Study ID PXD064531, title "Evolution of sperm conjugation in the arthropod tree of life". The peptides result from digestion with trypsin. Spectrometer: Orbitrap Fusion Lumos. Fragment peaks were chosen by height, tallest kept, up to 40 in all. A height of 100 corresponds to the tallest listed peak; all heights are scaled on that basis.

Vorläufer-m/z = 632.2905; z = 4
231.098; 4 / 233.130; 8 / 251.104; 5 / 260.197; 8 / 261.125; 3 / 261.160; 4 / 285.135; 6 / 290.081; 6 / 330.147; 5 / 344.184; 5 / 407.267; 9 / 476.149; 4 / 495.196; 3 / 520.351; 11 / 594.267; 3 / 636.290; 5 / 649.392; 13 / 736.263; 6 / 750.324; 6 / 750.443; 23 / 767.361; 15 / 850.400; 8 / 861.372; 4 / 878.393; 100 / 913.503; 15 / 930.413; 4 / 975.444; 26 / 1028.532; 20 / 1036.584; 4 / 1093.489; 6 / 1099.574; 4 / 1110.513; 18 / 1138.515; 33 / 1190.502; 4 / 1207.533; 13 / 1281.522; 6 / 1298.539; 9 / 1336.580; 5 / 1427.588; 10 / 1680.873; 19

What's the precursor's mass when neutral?
2525.133 Da, calculated as (m/z − 1.00728) × 4.

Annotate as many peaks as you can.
{"y(2)": 260.197, "y(3)": 407.267, "y(4)": 520.351, "y(5)": 649.392, "y(6)": 750.443, "y(7)": 913.503, "y(8)": 1028.532, "y(9)": 1099.574, "b(2)": 285.135, "b(5)": 636.290, "b(7)": 878.393, "b(8)": 975.444, "b(9)": 1138.515, "b(10)": 1298.539, "b(11)": 1427.588, "b(7)-NH3": 861.372, "b(10)-NH3": 1281.522, "a(7)": 850.400, "a(9)": 1110.513, "int. TE": 231.098, "int. PY-CO": 233.130, "int. PY": 261.125, "int. LF": 261.160, "int. C[Carbamidomethyl]E": 290.081, "int. TEL": 344.184, "int. C[Carbamidomethyl]EAD": 476.149, "int. HDNQ": 495.196, "int. PYC[Carbamidomethyl]EAD": 736.263}

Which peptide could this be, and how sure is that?
FHVHDNQPYC[Carbamidomethyl]EADYTELFLK (firm, 99%)

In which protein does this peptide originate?
LIM zinc-binding domain-containing protein (g.16566, A0A1B6FL25, Cuerna arida), residues 54 to 73.